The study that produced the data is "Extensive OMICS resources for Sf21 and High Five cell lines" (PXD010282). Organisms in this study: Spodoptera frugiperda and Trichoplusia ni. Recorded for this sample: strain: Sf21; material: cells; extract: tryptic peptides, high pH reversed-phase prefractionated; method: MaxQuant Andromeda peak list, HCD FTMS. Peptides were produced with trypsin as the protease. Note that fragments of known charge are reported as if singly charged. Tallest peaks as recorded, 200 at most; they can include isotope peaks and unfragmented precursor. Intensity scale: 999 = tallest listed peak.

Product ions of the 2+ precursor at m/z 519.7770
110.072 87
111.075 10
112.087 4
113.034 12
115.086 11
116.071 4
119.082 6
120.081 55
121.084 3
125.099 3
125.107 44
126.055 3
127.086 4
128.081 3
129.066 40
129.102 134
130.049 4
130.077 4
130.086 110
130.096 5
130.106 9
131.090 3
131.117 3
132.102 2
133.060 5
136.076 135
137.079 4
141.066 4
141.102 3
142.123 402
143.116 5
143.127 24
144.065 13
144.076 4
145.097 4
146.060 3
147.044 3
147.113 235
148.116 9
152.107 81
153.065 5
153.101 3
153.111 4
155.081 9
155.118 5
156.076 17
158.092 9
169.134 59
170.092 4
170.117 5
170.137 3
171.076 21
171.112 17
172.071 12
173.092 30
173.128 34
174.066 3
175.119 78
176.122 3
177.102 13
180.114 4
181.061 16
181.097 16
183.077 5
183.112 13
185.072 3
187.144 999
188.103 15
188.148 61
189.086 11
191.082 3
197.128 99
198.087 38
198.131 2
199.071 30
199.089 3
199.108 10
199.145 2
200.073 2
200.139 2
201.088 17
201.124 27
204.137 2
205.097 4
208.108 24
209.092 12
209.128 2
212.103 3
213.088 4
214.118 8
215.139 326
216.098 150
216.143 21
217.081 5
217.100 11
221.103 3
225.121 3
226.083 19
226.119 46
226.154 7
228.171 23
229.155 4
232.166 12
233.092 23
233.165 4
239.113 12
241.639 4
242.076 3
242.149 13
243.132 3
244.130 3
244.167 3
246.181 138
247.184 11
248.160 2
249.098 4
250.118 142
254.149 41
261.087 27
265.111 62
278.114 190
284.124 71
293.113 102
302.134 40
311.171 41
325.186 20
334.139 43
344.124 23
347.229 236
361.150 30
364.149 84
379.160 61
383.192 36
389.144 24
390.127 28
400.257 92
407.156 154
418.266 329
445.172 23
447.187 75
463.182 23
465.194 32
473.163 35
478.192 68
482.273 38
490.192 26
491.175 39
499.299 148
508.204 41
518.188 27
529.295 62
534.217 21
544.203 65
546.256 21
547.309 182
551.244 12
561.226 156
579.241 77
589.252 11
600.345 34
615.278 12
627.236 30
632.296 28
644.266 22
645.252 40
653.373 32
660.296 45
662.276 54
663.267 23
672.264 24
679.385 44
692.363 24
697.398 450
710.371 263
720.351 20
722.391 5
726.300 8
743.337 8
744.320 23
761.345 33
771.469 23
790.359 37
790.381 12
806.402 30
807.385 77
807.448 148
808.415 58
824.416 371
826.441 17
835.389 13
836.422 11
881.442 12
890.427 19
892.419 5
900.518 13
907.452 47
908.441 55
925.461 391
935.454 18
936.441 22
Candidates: {"ITNYEATVK": "99%"}
PTMs: none
Mass error: +0.1 ppm
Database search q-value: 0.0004
Neutral mass: 1037.539 Da
Order not fixed by the main ion series: none
Matched peaks:
ion	m/z
y1-H2O	129.102
y1-NH3	130.086
y1-NH3+i	131.090
Y immonium	136.076
Y immonium+i	137.079
int AT-CO	145.097
y1	147.113
y1+i	148.116
int AT-H2O	155.081
int AT	173.092
int EA-H2O	183.077
a2	187.144
int TN-CO	188.103
a2+i	188.148
b2-H2O	197.128
int TN-H2O	198.087
b2-H2O+i	198.131
int TN-H2O+i	199.089
int EA	201.088
y4-NH3(2+)	201.124
b2	215.139
int TN	216.098
b2+i	216.143
int TN+i	217.100
y2-H2O	228.171
y2-NH3	229.155
y2	246.181
y2+i	247.184
int NY-CO	250.118
int NY	278.114
int EAT-H2O	284.124
int YE	293.113
int EAT	302.134
b3-H2O	311.171
y3	347.229
int TNY-H2O	361.150
int YEA	364.149
int TNY	379.160
int NYE-H2O	389.144
y4-H2O	400.257
int NYE	407.156
y4	418.266
int YEAT	465.194
int NYEA	478.192
int TNYE	508.204
y5-H2O	529.295
y5	547.309
y6-H2O	692.363
y6	710.371
y7-H2O	806.402
y7-NH3	807.385
y7	824.416
y8-H2O	907.452
y8-NH3	908.441
y8	925.461